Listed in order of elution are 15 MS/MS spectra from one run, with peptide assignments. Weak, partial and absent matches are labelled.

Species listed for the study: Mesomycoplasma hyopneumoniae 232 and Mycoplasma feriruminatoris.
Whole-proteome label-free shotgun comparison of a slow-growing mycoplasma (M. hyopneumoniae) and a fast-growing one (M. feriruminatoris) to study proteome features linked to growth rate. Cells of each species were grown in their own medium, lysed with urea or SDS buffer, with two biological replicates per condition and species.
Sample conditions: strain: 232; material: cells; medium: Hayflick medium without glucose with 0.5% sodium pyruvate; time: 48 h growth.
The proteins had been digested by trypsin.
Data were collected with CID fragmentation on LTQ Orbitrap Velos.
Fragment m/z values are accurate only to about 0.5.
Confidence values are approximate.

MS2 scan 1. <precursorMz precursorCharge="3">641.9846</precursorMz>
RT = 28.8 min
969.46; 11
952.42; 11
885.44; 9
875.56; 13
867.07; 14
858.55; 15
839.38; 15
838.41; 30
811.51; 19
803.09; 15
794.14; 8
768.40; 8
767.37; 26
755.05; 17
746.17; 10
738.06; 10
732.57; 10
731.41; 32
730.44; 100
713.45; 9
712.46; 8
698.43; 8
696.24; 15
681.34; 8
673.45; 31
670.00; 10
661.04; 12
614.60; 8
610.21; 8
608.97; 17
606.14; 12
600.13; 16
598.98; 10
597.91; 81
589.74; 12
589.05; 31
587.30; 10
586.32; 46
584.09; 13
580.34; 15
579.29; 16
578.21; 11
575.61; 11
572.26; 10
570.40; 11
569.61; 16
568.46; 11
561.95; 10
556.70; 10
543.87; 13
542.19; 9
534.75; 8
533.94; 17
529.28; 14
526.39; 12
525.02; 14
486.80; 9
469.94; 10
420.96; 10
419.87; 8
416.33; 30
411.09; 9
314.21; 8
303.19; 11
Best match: SSHQQQAAGGNQGSGLIQR
Probability: 99%
Modified residues: none; Intensity explained: 63%; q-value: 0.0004
Assignments: y2 303.19; y3 416.33; b8(2+) 419.87; y9(2+) 486.80; y4 529.28; b11(2+) 533.94; y11(2+) 543.87; y12(2+) 579.29; y5 586.32; y5 13C 587.30; b12-H2O(2+) 589.05; b12(2+) 597.91; b14(2+) or y14-H2O(2+) 670.00; y6 673.45; b6 696.24; b15(2+) 698.43; y7-H2O 712.46; y7-NH3 713.45; y7 730.44; y7 13C 731.41; b16(2+) 755.05; b7 767.37; b7 13C 768.40; b17(2+) 811.51; b8 838.41; b8 13C 839.38; y8 858.55; b18(2+) or y17(2+) 875.56; b10 952.42

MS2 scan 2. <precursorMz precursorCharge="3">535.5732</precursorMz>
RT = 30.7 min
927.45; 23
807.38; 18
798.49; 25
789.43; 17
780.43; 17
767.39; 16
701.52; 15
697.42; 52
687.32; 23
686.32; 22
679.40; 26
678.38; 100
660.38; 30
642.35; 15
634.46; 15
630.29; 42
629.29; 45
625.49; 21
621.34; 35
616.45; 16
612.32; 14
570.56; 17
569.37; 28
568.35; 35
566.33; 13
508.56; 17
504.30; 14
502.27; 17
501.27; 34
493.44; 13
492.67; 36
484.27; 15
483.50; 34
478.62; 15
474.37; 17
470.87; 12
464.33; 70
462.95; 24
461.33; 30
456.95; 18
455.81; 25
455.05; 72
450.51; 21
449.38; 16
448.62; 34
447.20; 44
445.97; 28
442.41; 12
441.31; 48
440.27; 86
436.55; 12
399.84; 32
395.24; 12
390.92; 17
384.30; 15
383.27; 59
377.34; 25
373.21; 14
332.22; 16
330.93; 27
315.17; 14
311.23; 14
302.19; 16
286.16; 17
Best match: LSHPMMTEGSSN[+0.9840]QGK
Probability: 95%
Modified residues: deamidation on N12; Intensity explained: 36%; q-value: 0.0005
Assignments: y6(2+) 311.23; y3 332.22; b7-H2O(2+) 390.92; b7(2+) 399.84; y4 447.20; y9(2+) 455.05; b8(2+) 464.33; b9(2+) 492.67; b5 566.33; y6 621.34; y12(2+) 634.46; y7 678.38; b6 697.42; b13(2+) 701.52; b7-H2O 780.43; b7 798.49; y8 807.38; b8 927.45

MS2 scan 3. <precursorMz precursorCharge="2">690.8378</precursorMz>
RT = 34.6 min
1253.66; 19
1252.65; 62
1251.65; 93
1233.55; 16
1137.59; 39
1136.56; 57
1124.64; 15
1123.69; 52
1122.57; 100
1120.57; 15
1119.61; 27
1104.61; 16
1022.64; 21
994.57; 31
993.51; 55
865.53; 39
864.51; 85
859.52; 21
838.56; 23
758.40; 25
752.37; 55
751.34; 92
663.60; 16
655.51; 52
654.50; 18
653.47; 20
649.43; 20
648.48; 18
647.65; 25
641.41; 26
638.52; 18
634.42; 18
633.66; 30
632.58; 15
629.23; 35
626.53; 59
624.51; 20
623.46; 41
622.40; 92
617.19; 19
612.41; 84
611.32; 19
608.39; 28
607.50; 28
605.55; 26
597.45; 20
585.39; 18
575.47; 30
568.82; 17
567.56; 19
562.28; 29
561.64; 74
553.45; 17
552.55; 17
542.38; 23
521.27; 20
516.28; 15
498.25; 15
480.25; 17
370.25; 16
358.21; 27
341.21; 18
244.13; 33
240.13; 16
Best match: KEEELETYNPK with an M+1 precursor
Probability: 99%
Modified residues: none; Intensity explained: 61%; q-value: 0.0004
Assignments: b2-H2O 240.13; y2 244.13; y3-NH3 341.21; y3 358.21; b3-NH3 370.25; b4-H2O 498.25; b4 516.28; y4 521.27; b9(2+) 568.82; b5-H2O 611.32; y5 622.40; y5 13C 623.46; y10(2+) 626.53; b5 629.23; y6 751.34; y6 13C 752.37; b6 758.40; b7 859.52; y7 864.51; y7 13C 865.53; y8 993.51; y8 13C 994.57; b8 1022.64; b9-NH3 1119.61; b9-NH3 13C 1120.57; y9 1122.57; y9 13C 1123.69; b9 1136.56; b9 13C 1137.59; b10 1233.55; y10 1251.65; y10 13C 1252.65

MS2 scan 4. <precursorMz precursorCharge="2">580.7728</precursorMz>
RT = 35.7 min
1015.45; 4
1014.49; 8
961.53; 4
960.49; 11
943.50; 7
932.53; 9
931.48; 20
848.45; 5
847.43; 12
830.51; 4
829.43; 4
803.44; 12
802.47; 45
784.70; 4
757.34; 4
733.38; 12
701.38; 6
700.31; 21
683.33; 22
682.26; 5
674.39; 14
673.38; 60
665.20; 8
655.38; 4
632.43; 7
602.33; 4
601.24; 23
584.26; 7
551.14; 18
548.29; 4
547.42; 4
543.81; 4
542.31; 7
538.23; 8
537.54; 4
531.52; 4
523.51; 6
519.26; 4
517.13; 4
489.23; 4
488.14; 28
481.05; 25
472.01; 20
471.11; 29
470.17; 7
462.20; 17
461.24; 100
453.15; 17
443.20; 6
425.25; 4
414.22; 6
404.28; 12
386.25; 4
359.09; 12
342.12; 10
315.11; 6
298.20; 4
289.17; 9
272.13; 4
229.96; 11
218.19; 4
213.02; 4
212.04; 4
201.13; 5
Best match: NN[+0.9840]EEIVGDAAK
Probability: 50%
Competing matches: N[+0.9840]NEEIVGDAAK (50%)
Same sequence; the site is what is uncertain.
Assignments, taking the likeliest candidate: y2-NH3 201.13; b2-H2O 212.04; b2-NH3 213.02; y2 218.19; b2 229.96; y3 289.17; b3-NH3 342.12; b3 359.09; y4-H2O 386.25; y4 404.28; y5-H2O 443.20; y5 461.24; y5 13C 462.20; b4-H2O 470.17; b4-NH3 471.11; b4 488.14; b4 13C 489.23; y6-H2O 542.31; b5-NH3 584.26; b5 601.24; b5 13C 602.33; y7-H2O 655.38; y7 673.38; y7 13C 674.39; b6-H2O 682.26; b6-NH3 683.33; b6 700.31; b6 13C 701.38; b7 757.34; y8 802.47; y8 13C 803.44; y9 931.48; y9 13C 932.53; b9 943.50; b10 1014.49; b10 13C 1015.45

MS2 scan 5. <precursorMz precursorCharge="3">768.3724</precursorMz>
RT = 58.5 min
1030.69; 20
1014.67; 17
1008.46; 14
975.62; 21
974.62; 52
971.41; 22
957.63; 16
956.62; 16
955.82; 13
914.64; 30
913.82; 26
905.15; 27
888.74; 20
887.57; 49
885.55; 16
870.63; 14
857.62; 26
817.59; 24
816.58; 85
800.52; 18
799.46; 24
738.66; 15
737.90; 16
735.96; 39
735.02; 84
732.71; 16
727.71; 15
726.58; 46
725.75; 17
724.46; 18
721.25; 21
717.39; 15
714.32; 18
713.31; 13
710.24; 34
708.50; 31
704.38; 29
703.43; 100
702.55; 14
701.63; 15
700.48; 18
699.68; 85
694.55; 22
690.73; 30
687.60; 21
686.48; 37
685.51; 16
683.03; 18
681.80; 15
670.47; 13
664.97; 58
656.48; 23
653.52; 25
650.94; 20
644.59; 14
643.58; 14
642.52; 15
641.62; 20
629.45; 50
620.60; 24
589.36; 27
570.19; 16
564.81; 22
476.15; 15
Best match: YVENHEIENEASAININSQK with an M+1 precursor
Probability: 99%
Modified residues: none; Intensity explained: 43%; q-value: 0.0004
Assignments: b9(2+) 564.81; y5 589.36; b10(2+) 629.45; b11(2+) 664.97; y6 703.43; y6 13C 704.38; b12(2+) 708.50; b13-H2O(2+) 735.02; y7-NH3 799.46; y7 816.58; y7 13C 817.59; b15(2+) 857.62; b7 885.55; y8 887.57; y8 13C 888.74; y9 974.62; y9 13C 975.62; b18(2+) 1014.67

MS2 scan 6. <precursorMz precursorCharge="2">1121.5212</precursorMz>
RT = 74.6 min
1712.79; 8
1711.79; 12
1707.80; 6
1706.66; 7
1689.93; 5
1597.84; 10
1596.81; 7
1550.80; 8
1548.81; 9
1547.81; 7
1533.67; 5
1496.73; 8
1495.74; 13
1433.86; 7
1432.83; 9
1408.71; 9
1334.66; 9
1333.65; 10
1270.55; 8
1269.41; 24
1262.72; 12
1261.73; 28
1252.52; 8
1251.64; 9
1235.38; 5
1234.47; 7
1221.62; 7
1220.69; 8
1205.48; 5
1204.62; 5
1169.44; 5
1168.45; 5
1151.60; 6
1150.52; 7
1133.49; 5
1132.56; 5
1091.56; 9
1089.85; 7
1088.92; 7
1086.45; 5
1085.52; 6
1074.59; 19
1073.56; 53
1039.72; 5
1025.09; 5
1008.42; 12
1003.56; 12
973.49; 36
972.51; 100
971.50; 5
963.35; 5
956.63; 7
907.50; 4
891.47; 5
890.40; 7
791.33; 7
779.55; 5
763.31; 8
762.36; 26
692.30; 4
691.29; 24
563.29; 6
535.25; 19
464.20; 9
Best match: NSQSLDTSM[+15.9949]GMTPLAGVAMGTR with an M+1 precursor
Probability: 50%
Competing matches: NSQSIDTSM[+15.9949]GMTPLAGVAMGTR with an M+1 precursor (50%)
Mass alone cannot separate the I and L versions.
Assignments, taking the likeliest candidate: y4 464.20; y5 535.25; y7 691.29; y7 13C 692.30; y8 762.36; y8 13C 763.31; y19(2+) 956.63; b9-NH3 963.35; y10 972.51; y10 13C 973.49; y11 1073.56; y11 13C 1074.59; b11-H2O 1150.52; b11 1168.45; y12 1204.62; y13 1261.73; y13 13C 1262.72; b12 1269.41; b12 13C 1270.55; y14 1408.71; y15 1495.74; y15 13C 1496.73; b15-NH3 1533.67; b15 1550.80; y16 1596.81; b17 1706.66; b17 13C 1707.80; y17 1711.79; y17 13C 1712.79

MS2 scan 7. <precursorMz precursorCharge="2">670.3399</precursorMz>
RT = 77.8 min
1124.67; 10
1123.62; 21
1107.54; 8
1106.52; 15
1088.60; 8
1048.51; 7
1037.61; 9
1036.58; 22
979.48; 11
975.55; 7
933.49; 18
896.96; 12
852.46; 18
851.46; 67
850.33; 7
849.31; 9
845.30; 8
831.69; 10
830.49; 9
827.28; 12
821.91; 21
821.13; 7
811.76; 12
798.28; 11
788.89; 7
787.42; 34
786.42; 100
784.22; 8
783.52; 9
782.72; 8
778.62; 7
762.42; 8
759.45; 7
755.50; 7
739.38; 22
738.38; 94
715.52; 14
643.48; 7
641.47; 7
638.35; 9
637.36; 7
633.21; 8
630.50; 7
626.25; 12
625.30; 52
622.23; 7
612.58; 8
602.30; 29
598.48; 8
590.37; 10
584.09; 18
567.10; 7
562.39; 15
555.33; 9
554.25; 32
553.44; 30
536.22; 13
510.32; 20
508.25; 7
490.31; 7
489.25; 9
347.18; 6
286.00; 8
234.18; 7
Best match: N[+0.9840]TSGQILDYISK
Probability: 99%
Modified residues: deamidation on N1; Intensity explained: 47%; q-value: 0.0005
Assignments: y2 234.18; b3-H2O 286.00; y3 347.18; b5 489.25; y4 510.32; y10(2+) 562.39; b6 602.30; y5 625.30; y5 13C 626.25; y6 738.38; y6 13C 739.38; b8 830.49; y7 851.46; y7 13C 852.46; b9-H2O 975.55; y8 979.48; y9 1036.58; y9 13C 1037.61; b10-H2O 1088.60; b10 1106.52; b10 13C 1107.54; y10 1123.62; y10 13C 1124.67

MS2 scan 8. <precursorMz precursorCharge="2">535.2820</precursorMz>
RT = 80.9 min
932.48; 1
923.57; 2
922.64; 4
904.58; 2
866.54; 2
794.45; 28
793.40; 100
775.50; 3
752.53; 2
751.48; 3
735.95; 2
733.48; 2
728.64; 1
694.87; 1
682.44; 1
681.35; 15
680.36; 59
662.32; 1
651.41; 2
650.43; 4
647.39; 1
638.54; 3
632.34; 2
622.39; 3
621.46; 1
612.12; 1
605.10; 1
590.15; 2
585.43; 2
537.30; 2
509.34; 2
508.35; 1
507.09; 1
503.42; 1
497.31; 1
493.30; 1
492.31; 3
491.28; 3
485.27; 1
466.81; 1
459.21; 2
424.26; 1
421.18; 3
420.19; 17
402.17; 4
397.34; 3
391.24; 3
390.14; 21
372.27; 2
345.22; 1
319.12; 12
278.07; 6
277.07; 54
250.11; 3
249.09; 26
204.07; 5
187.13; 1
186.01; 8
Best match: FELFITN[+0.9840]GK
Probability: 99%
Modified residues: deamidation on N7; Intensity explained: 86%; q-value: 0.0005
Assignments: y2-H2O 186.01; y2 204.07; a2 249.09; b2 277.07; y3 319.12; b3 390.14; b3 13C 391.24; y7(2+) 397.34; y4-H2O 402.17; y4 420.19; y4 13C 421.18; a4 509.34; a5 622.39; b5-H2O 632.34; b5 650.43; b5 13C 651.41; y6 680.36; y6 13C 681.35; b6 751.48; b6 13C 752.53; y7-H2O 775.50; y7 793.40; y7 13C 794.45

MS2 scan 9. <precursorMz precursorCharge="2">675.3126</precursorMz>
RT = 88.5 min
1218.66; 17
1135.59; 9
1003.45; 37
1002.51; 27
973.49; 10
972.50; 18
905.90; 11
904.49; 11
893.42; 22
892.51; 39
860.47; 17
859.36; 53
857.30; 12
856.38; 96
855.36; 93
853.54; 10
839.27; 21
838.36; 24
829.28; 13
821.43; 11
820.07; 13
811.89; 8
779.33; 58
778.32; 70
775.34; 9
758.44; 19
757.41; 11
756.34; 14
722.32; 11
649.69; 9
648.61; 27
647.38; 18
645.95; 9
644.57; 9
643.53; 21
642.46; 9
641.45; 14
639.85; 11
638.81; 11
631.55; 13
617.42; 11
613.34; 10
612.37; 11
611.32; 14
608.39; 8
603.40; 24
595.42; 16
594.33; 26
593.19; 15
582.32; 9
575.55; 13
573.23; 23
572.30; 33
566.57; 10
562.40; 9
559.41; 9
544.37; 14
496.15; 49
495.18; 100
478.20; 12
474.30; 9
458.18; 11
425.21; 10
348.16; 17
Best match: FFYNPSVFSQN
Probability: 98%
Modified residues: none; Intensity explained: 36%; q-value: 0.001
Assignments: y3 348.16; b3 458.18; y4-NH3 478.20; y4 495.18; a4 544.37; b4 572.30; y5 594.33; b6 756.34; y7 778.32; b7-NH3 838.36; b7 855.36; y8 892.51; y8 13C 893.42; b8 1002.51

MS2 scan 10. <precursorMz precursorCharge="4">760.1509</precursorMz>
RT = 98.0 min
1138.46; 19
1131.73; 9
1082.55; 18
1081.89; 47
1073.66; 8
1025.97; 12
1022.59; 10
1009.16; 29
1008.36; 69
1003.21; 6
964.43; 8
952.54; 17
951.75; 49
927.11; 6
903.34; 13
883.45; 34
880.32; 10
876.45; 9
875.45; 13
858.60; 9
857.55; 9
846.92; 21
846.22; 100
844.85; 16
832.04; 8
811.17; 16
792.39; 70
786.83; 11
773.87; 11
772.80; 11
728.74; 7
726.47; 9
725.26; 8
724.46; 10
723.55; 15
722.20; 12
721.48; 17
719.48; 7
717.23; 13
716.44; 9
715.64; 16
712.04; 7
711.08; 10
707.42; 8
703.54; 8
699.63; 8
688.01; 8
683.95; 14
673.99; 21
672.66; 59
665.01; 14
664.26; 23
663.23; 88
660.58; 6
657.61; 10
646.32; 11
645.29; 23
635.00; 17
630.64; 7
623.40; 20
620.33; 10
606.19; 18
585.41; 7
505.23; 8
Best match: KPLQDHQINENILFPNIFLVGTDNEK with an M+1 precursor
Probability: 35%
Competing matches: KPLQDHQINEN[+0.9840]ILFPNIFLVGTDNEK (25%); KPLQDHQIN[+0.9840]ENILFPNIFLVGTDNEK (25%); KPLQDHQ[+0.9840]INENILFPNIFLVGTDNEK (5%)
A deamidated peptide is hard to tell from a heavier isotope of the unmodified one.
Assignments, taking the likeliest candidate: y4 505.23; y5 606.19; y6-H2O 645.29; y6-H2O 13C 646.32; y6 663.23; y6 13C 664.26; b17(3+) 672.66; y12(2+) 673.99; b6 719.48; b20(3+) 792.39; b14(2+) 846.22; y8 875.45; y8 13C 876.45; b23(3+) 883.45; b16(2+) 951.75; b17(2+) 1008.36; y9 1022.59; b18(2+) 1081.89; b19(2+) 1138.46

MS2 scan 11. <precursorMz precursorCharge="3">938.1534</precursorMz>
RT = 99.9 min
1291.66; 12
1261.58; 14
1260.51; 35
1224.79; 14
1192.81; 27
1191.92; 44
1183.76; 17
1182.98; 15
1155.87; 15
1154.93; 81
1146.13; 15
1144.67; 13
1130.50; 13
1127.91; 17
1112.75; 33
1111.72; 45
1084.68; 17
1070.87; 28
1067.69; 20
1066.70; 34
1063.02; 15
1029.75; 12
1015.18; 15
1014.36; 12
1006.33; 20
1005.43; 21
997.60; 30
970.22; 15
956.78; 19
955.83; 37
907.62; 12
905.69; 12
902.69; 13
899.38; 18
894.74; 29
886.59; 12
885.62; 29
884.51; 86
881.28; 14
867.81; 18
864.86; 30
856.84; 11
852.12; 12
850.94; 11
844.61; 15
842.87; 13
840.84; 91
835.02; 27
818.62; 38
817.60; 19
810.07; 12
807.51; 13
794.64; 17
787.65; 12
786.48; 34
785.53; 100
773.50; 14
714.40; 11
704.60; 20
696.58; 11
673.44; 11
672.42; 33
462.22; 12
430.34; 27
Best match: EYPNPNQKLPENYLNLVLNQPWK with an M+1 precursor
Probability: 60%
Competing matches: EYPNPNQKLPEN[+0.9840]YLNLVLNQPWK (25%); EYPNPNQKLPENYLN[+0.9840]LVLNQPWK (10%)
A deamidated peptide is hard to tell from a heavier isotope of the unmodified one.
Assignments, taking the likeliest candidate: y3 430.34; y5 672.42; y5 13C 673.44; y6 785.53; y6 13C 786.48; b13(2+) 794.64; y21(3+) 840.84; b14(2+) 850.94; y14(2+) 864.86; y7 884.51; y7 13C 885.62; y8 997.60; b17(2+) 1014.36; b18(2+) 1070.87; b9 1084.68; y9 1111.72; y9 13C 1112.75; b19(2+) 1127.91; y19(2+) 1154.93; b20(2+) 1191.92; y10 1224.79; y21(2+) 1260.51

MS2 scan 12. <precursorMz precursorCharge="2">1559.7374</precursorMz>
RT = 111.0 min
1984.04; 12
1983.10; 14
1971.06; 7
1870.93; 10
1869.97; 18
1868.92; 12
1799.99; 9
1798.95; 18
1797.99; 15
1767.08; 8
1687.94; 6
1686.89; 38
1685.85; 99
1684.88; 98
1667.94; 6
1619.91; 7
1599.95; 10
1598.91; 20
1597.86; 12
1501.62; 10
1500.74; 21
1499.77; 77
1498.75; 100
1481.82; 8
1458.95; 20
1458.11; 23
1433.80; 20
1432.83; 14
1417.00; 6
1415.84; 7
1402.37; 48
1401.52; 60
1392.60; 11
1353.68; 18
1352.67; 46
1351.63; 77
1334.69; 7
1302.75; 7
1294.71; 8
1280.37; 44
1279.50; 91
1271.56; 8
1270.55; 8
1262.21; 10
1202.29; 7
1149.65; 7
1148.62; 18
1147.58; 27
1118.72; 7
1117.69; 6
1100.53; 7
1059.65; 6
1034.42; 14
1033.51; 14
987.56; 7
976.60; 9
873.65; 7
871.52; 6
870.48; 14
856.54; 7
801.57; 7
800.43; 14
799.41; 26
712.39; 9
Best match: SDIPFPGYVGTN[+0.9840]AISVFGFNYASTGYSER with an M+1 precursor
Probability: 85%
Competing matches: other (15%)
Modified residues: deamidation on N12; Intensity explained: 68%
Assignments: y6 712.39; y7 799.41; y7 13C 800.43; y8 870.48; y8 13C 871.52; b9 976.60; y9 or b10 1033.51; b11-NH3 1117.69; y10 1147.58; y10 13C 1148.62; y24(2+) 1279.50; y11 1294.71; b13-H2O 1302.75; y12-NH3 1334.69; y12 1351.63; y12 13C 1352.67; y26(2+) 1401.52; b14-H2O 1415.84; b14-H2O 13C 1417.00; b14 1433.80; y13-NH3 1481.82; y13 1498.75; y13 13C 1499.77; y14 1597.86; b16 1619.91; y15-NH3 1667.94; y15 1684.88; y15 13C 1685.85; b17 1767.08; y16 1797.99; y16 13C 1798.95; y17 1868.92; b19 1971.06

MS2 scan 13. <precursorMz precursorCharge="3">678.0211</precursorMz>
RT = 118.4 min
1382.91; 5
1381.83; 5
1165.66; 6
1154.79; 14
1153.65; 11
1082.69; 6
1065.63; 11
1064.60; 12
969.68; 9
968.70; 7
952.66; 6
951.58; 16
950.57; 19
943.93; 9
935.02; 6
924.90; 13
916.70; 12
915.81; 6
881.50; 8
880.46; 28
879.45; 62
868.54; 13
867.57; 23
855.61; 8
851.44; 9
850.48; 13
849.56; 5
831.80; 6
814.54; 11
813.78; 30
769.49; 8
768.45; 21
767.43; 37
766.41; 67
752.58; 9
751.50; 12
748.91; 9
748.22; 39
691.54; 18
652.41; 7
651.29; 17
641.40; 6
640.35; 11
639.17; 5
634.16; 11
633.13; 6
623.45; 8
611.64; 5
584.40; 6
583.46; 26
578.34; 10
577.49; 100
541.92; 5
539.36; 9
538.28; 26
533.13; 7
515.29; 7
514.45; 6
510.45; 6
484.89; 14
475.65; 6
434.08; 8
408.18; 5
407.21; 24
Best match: IALN[+0.9840]NIGAVTNALDLMMEK
Probability: 60%
Competing matches: IALNN[+0.9840]IGAVTNALDLMMEK (30%)
Same sequence; the site is what is uncertain.
Assignments, taking the likeliest candidate: y3 407.21; y3 13C 408.18; b10(2+) 484.89; y4 538.28; y4 13C 539.36; b11(2+) 541.92; b12(2+) 577.49; y10(2+) 583.46; b6-NH3 623.45; y11(2+) 633.13; b13(2+) 634.16; b6 640.35; y5 651.29; y5 13C 652.41; b14(2+) 691.54; b15(2+) 748.22; b8-NH3 751.50; y6 766.41; y6 13C 767.43; b16(2+) 813.78; b9-H2O 849.56; b9-NH3 850.48; b9-NH3 13C 851.44; b9 867.57; b9 13C 868.54; y7 879.45; y7 13C 880.46; y17(2+) 924.90; b18(2+) 943.93; y8 or b10-H2O 950.57; b10 968.70; y9 or b11-H2O 1064.60; b11 1082.69; b12 1153.65; y10 1165.66; b14 1381.83; b14 13C 1382.91

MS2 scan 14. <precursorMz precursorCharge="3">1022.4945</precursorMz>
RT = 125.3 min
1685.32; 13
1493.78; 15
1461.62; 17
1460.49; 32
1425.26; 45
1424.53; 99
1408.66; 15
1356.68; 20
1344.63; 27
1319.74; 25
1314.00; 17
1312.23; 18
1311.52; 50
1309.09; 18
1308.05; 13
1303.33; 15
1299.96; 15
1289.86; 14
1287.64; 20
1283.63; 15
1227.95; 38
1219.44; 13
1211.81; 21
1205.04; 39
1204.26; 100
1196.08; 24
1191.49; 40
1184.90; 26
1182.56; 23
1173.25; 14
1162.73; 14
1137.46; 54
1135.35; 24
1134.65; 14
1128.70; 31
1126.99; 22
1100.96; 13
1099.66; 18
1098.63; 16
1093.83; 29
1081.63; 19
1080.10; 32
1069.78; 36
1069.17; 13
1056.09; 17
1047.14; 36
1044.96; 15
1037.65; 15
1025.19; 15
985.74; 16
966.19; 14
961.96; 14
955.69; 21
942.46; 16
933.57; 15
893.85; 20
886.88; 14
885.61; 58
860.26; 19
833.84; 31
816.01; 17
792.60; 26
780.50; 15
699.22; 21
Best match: N[+0.9840]QADLDEKFEFSSEELLNYYGQLLAK
Probability: 50%
Competing matches: NQ[+0.9840]ADLDEKFEFSSEELLNYYGQLLAK (20%); other (30%)
Same sequence; the site is what is uncertain.
Assignments, taking the likeliest candidate: y7 792.60; b15(2+) 885.61; b16-H2O(2+) 933.57; b16(2+) 942.46; y8 955.69; b18-H2O(2+) 1047.14; b18(2+) 1056.09; y9 1069.78; b19-H2O(2+) 1128.70; b19(2+) 1137.46; y10 1182.56; b10 1191.49; b20(2+) 1219.44; b22(2+) 1311.52; b12-NH3 1408.66; b24(2+) or y12 1424.53; b25(2+) 1460.49

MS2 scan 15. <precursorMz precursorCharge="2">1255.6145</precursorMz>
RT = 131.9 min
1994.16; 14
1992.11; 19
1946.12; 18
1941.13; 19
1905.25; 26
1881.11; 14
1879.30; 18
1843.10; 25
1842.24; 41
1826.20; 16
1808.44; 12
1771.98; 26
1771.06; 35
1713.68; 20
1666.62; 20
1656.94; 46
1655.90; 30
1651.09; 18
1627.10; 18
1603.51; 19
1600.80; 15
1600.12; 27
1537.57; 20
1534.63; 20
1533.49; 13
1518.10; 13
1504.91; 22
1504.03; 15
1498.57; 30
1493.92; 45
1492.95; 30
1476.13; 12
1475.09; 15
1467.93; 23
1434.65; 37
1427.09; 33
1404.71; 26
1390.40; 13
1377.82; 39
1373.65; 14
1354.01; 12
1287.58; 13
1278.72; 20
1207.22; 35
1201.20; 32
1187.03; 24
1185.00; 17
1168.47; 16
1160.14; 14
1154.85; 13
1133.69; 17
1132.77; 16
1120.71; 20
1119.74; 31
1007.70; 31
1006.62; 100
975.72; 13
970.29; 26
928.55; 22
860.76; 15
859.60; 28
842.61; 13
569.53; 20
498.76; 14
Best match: LALAEAVADYDEEIFNNLLEEK with an M+1 precursor
Probability: 80%
Competing matches: other (20%)
Assignments: b6 569.53; y7-NH3 842.61; y7 859.60; y7 13C 860.76; y8 1006.62; y8 13C 1007.70; y9 1119.74; y9 13C 1120.71; b11 1132.77; y11 1377.82; y12 1492.95; y13 1655.90; y14 1771.06; y14 13C 1771.98; y16 1941.13; b18 1992.11; y17-H2O 1994.16